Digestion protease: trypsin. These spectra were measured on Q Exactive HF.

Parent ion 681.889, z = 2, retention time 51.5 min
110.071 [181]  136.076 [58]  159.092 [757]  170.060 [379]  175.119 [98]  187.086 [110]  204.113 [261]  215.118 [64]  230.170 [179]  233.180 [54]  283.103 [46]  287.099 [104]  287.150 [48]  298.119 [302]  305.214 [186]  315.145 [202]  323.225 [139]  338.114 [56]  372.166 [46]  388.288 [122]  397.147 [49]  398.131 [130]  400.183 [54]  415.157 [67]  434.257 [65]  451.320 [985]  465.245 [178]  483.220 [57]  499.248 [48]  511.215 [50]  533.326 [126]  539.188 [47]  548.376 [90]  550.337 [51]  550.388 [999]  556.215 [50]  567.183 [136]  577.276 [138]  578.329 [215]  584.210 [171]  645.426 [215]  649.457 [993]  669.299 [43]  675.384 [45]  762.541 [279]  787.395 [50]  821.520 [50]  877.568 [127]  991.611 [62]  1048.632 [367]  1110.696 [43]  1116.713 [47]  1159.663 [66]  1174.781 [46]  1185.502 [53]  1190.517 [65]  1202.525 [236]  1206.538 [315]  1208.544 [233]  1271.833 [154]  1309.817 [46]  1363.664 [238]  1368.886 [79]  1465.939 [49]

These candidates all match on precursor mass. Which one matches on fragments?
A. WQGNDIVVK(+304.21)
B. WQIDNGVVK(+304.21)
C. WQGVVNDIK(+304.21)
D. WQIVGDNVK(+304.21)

Which one? A, WQGNDIVVK(+304.21). b and y ion matches: 9 for A, 5 for B, 5 for C and 4 for D.

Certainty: very strong, 99%
What each peak is: 159.092 = immonium W | 287.099 = int GND | 287.150 = a2 | 298.119 = b2-NH3 | 305.214 = intact tag | 315.145 = b2 | 372.166 = b3 | 400.183 = int GNDI | 415.157 = int QGND | 451.320 = y1 | 550.388 = y2 | 584.210 = b5-NH3 | 649.457 = y3 | 762.541 = y4 | 877.568 = y5 | 991.611 = y6 | 1048.632 = y7 | 1159.663 = y8-NH3